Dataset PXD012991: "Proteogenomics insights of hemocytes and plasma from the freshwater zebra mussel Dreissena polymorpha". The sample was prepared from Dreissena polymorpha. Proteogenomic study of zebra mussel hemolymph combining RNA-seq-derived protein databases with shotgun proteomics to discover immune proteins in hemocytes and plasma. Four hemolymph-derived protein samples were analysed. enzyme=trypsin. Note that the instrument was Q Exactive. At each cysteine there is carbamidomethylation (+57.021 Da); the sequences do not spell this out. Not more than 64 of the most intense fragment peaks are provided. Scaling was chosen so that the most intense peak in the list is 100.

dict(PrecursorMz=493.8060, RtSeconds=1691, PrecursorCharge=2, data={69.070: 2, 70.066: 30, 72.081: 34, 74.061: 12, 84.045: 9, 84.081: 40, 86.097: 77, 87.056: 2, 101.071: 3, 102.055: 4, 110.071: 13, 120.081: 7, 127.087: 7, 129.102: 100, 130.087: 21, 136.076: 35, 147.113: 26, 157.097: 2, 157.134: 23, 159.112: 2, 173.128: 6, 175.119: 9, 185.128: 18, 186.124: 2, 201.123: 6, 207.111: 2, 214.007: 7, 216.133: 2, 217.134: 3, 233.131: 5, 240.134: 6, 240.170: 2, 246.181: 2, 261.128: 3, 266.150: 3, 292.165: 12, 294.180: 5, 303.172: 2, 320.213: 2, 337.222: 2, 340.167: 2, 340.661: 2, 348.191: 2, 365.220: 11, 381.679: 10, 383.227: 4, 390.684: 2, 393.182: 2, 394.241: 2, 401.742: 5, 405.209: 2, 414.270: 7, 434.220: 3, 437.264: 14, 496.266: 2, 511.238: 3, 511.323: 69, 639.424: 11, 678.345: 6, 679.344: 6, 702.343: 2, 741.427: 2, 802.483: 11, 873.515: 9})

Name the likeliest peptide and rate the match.
IAYKPPAVK
Confidence in the match: firm
Other possibilities: n/a

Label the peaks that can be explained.
70.066 imm. P; 72.081 imm. V; 84.081 imm. K-NH3; 86.097 imm. L/I; 129.102 y1-H2O; 130.087 y1-NH3; 136.076 imm. Y; 147.113 y1; 157.134 a2; 185.128 b2; 246.181 y2; 266.150 int PPA; 292.165 int YK; 320.213 y6++; 348.191 b3; 365.220 int PPAV; 401.742 y7++; 414.270 y4; 437.264 y8++; 511.323 y5; 639.424 y6; 741.427 b7; 802.483 y7; 873.515 y8

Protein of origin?
Uncharacterized protein (DPMN_025020, A0A9D4LSH6), residues 17 to 25.